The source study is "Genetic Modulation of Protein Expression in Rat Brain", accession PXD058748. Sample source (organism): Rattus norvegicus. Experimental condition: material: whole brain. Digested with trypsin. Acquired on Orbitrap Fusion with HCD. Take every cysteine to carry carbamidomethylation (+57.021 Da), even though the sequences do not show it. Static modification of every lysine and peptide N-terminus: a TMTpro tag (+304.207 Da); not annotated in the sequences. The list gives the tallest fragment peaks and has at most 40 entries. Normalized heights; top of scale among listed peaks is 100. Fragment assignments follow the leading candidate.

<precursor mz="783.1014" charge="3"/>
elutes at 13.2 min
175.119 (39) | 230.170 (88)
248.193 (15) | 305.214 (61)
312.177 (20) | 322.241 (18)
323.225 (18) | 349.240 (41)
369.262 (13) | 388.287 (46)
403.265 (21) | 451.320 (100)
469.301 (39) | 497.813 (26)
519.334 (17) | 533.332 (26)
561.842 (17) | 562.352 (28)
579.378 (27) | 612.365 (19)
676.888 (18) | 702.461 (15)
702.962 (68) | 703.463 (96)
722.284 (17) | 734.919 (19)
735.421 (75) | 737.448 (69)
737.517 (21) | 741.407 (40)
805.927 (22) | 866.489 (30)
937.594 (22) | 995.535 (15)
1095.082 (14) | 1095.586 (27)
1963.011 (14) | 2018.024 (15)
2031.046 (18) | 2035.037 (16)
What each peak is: cleaved tag 305.214, b1++ 369.262, y1 451.320, b3++ 469.301, b4++ 497.813, b5++ 533.332, b6++ 561.842, y2-NH3 562.352, y2 579.378, b7++ 612.365, b8++ 676.888, y4 737.448, b1 737.517, b9++ 741.407, b10++ 805.927, y5 866.489, b3 937.594, y6 995.535
Suggested sequence: KAEGAGTEEEGTQK
Est. probability: 99%
Alternatives: -
Modifications: only the fixed ones
Formula: C81[13C]21H170N20[15N]6O35
Theoretical neutral mass: 2346.2849 Da
Mass error: -1.1 ppm
Bond coverage: 11 of 13
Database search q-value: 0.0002
Protein's organism: Rattus norvegicus
Order not fixed by the main ion series: A2-E3, G11-T12